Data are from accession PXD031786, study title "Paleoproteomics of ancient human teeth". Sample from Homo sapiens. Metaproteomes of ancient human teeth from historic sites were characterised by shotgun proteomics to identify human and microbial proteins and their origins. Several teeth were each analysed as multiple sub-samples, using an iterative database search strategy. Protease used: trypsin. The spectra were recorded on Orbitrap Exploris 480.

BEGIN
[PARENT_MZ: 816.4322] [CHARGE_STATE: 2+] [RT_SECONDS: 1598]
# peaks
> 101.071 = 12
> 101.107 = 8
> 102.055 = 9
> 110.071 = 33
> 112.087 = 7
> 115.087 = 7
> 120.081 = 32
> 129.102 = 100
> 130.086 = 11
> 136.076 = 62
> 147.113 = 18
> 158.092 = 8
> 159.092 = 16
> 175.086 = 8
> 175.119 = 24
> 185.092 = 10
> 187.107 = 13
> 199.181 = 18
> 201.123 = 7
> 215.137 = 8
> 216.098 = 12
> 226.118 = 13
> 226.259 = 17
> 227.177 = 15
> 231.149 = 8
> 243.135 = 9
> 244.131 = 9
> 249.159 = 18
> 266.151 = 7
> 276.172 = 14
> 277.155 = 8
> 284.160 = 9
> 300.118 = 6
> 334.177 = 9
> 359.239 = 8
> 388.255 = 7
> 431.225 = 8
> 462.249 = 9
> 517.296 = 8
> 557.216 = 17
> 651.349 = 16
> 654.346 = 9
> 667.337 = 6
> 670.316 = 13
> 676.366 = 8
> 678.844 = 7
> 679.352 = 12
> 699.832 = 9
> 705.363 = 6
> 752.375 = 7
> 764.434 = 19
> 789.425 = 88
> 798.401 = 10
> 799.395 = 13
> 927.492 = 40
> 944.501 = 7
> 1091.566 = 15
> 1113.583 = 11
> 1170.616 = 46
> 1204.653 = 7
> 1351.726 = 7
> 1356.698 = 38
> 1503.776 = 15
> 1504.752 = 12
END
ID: KFWGK(cm)YLYEIAR
ID confidence: more likely than not
Also possible: -
Annotated peaks:
- 136.076: Y immonium
- 1170.616: y9
- 927.492: y7
- 1356.698: y10
- 120.081: F immonium
- 175.119: y1
- 764.434: y6
- 159.092: W immonium
- 651.349: y5
- 1503.776: y11
- 276.172: b2
- 1113.583: y8
- 102.055: E immonium
- 462.249: b3
- 359.239: y3
- 101.107: a1
- 158.092: y1-NH3
- 678.844: y10 2+
- 752.375: y11 2+
- 112.087: R-NH3 immonium
- 705.363: b5